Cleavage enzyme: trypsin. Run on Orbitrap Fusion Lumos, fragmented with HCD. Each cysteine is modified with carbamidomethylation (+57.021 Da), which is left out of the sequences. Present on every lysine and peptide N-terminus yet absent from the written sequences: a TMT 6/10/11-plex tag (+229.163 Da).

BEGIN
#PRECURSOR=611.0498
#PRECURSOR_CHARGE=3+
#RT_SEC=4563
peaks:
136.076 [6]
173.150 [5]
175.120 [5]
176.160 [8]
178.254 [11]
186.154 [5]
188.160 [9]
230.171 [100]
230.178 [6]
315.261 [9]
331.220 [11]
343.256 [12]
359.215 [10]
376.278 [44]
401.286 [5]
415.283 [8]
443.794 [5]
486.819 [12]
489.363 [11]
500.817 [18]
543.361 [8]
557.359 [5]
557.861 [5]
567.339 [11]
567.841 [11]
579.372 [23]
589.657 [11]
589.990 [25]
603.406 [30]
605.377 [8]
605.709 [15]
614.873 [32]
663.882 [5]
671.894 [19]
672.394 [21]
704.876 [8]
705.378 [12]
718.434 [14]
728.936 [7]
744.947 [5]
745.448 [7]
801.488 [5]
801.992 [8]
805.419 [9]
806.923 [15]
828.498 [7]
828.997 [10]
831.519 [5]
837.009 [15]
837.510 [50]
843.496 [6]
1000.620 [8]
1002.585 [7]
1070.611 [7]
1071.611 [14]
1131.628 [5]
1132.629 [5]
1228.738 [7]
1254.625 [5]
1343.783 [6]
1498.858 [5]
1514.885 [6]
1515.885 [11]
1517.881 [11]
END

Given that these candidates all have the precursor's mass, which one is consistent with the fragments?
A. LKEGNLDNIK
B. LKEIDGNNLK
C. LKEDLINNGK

Answer A: LKEGNLDNIK. Compare the matched b and y ions: 17 for A, 11 for B and 6 for C.

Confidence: 0.99
Peak labels: whole tag 230.171, a(1) 315.261, b(1) 343.256, y(1) 376.278, b(3)++ 415.283, b(4)++ 443.794, y(2) 489.363, b(5)++ 500.817, b(6)++ 557.359, b(6)++ isotope 557.861, y(3) 603.406, p-NH3+++ 605.377, p-NH3+++ isotope 605.709, b(7)++ 614.873, b(8)++ 671.894, b(8)++ isotope 672.394, y(4) 718.434, y(9)++ 744.947, y(9)++ isotope 745.448, y(5) 831.519, b(5) 1000.620, y(7) 1002.585, y(8) 1131.628, y(8) isotope 1132.629, b(7) 1228.738